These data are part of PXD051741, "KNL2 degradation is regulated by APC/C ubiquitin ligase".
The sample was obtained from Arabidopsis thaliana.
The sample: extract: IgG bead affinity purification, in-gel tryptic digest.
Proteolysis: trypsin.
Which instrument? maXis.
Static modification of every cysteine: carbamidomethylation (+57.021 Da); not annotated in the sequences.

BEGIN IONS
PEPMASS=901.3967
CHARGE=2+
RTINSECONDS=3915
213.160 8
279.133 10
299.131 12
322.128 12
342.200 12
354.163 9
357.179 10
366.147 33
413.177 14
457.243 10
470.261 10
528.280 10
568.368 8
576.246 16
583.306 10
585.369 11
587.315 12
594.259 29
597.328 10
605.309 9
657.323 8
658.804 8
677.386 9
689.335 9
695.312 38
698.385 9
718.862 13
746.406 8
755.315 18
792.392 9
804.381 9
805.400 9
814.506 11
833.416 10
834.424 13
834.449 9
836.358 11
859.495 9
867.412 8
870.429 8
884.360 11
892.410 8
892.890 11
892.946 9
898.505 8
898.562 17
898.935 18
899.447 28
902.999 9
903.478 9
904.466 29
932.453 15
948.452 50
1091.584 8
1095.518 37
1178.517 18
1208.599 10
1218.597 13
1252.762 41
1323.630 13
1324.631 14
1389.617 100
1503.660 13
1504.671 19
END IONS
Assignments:
* 457.243 = y3 +YFK
* 528.280 = y4 +A
* 657.323 = y5 +E
* 804.381 = y6 +F
* 932.453 = y7 +Q
* 1178.517 = y9 +MD
* 1389.617 = y11 +PN
* 695.312 = y11++
* 1503.660 = y12 +N
* 299.131 = b3 +[Acetyl]-AGQ
* 413.177 = b4 +N
* 755.315 = b7 +PNM
* 836.358 = y14-NH3++
* 892.890 = p-NH3++
* 1504.671 = y12 13C
Putative peptide: [Acetyl]-AGQNPNMDQFEAYFK, 99%
Elemental formula: C80H112N20O26S
Theoretical neutral mass: 1800.7777 Da
Explained intensity: 31%
Cleavages seen: 9 of 14
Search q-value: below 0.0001
Residues whose order the peaks leave open: A1-Q3, P5-N6, Y13-K15
Likely co-fragmented peptide: LDQLIYIPLPDEESR/2 at m/z 900.97, with b3 357.179, b4 470.261, b6 746.406, b7 859.495, y10 1218.597